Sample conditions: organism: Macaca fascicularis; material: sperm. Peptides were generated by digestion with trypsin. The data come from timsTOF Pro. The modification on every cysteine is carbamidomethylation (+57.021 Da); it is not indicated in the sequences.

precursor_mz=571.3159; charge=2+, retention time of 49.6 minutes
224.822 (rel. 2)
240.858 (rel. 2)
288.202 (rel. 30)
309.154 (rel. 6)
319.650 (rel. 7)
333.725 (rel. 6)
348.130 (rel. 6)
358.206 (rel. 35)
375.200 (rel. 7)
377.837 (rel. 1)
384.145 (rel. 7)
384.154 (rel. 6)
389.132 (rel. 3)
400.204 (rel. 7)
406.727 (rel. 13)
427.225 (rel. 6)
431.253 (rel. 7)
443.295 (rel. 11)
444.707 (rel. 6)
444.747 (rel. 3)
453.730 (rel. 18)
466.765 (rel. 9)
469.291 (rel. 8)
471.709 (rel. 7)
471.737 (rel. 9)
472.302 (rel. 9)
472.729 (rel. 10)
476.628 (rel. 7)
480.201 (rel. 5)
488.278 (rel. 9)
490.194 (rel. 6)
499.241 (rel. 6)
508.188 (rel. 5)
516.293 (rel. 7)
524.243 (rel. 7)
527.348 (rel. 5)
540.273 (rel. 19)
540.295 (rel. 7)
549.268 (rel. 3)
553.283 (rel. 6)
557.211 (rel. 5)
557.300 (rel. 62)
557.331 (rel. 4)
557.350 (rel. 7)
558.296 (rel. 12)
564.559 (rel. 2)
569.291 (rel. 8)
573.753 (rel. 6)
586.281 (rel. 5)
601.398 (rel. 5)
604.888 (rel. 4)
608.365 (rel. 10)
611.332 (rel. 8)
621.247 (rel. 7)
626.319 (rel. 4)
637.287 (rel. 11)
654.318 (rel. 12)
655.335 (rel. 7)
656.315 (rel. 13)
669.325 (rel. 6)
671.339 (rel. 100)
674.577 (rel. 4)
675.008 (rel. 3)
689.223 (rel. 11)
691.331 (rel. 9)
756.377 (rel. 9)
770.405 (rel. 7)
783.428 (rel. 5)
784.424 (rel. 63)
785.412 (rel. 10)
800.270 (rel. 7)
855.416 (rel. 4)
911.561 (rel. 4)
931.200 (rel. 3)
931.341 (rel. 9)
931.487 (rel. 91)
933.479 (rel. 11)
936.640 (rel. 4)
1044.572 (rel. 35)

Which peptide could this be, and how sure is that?
PLFLNPGDLR - 0.99

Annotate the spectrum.
288.202  y2
557.300  y5
671.339  y6
784.424  y7
931.487  y8
1044.572  y9
358.206  b3
540.273  y5-NH3
654.318  y6-NH3
375.200  int(FLN)
384.145  int(NPGD)
488.278  int(LFLN)

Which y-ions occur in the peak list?
y2, y5, y6, y7, y8 and y9.

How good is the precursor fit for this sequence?
Against the calculated m/z of 571.3218, the error is -10.4 ppm.

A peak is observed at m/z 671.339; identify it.
That peak, m/z 671.339, is y6: the last 6 residues (NPGDLR), charge 1+.